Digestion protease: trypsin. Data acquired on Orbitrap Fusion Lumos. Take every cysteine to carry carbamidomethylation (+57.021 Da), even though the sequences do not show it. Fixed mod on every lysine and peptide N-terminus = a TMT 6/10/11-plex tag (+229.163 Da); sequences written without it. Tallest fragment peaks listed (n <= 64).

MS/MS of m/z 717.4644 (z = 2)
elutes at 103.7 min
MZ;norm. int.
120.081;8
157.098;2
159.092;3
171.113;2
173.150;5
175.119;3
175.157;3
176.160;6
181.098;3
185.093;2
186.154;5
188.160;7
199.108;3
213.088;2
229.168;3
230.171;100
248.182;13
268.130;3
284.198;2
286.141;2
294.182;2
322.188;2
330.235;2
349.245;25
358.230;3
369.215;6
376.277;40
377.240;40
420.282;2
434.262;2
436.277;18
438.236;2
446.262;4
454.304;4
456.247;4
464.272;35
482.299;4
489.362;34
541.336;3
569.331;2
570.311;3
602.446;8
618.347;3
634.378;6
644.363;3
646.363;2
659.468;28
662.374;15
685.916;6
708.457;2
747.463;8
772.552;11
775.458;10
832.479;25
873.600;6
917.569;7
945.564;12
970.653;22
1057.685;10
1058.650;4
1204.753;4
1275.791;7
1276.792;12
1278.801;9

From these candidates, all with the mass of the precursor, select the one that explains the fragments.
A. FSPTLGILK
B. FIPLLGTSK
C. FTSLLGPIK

The answer is A.

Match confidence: very high, 99%
What each peak is: 230.171 (whole tag) | 376.277 (y1) | 377.240 (b1) | 464.272 (b2) | 489.362 (y2) | 659.468 (y4) | 832.479 (b6) | 349.245 (a1) | 970.653 (y7) | 436.277 (a2) | 662.374 (b4) | 945.564 (b7) | 772.552 (y5) | 775.458 (b5) | 1057.685 (y8) | 602.446 (y3) | 747.463 (a5) | 120.081 (imm(F)) | 917.569 (a7) | 369.215 (internal-PTLG) | 634.378 (a4) | 873.600 (y6) | 1058.650 (b8) | 446.262 (b2-H2O) | 482.299 (internal-PTLGI) | 199.108 (internal-PT) | 181.098 (internal-PT-H2O) | 644.363 (b4-H2O) | 268.130 (internal-SPT-H2O) | 171.113 (internal-LG) | 708.457 (prec-H2O++) | 286.141 (internal-SPT) | 284.198 (internal-LGI) | 330.235 (y4++) | 185.093 (internal-SP) | 157.098 (internal-SP-CO)